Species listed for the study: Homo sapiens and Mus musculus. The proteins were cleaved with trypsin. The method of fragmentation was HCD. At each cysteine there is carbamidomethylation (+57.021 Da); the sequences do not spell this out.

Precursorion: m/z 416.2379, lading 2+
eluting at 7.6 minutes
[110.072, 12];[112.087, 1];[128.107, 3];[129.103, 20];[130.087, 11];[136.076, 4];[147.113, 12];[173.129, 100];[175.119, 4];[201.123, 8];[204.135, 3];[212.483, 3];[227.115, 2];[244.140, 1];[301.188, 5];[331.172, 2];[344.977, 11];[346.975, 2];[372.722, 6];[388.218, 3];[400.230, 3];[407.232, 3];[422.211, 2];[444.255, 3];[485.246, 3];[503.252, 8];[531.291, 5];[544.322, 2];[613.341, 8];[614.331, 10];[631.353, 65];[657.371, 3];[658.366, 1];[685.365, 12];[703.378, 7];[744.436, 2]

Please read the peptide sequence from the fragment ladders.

Converting the precursor at m/z 416.2379 (2+) to neutral mass gives 830.461 Da.

y ions in order from the C-terminus, measured from water plus a proton (19.018):
y1 147.113: +128.095 = K
y2 204.135: +57.022 = G
y3 301.188: +97.053 = P
y4 388.218: +87.030 = S
y5 544.322: +156.104 = R
y6 631.353: +87.031 = S
y7 744.436: +113.083 = L/I
From the final y ion to the full peptide (MH+): 87.03 = S

b series, read from the N-terminus, starting from a proton (1.007):
b2 201.123: +200.116 = a gap consistent with L/I + S, or T + V
b4 444.255: +243.132 = a gap consistent with D + K, or R + S
b5 531.291: +87.036 = S
b7 685.365: +154.074 = a gap consistent with G + P
Taking water and the last b ion from MH+ leaves 128.09 = K

Sequence matched: SISRSPGK (theoretical mass 830.461 Da). Caveat: nothing in these steps tells L from I.

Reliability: 99%
Fragment ions: 147.113 = y1 | 204.135 = y2 | 301.188 = y3 | 388.218 = y4 | 544.322 = y5 | 631.353 = y6 | 744.436 = y7 | 372.722 = y7²⁺ | 201.123 = b2 | 444.255 = b4 | 531.291 = b5 | 685.365 = b7 | 129.103 = y1-H2O | 130.087 = y1-NH3 | 613.341 = y6-H2O | 614.331 = y6-NH3 | 173.129 = a2 | 657.371 = a7 | 407.232 = precursor-H2O²⁺ | 244.140 = int. SR | 331.172 = int. SRS | 112.087 = imm. R-NH3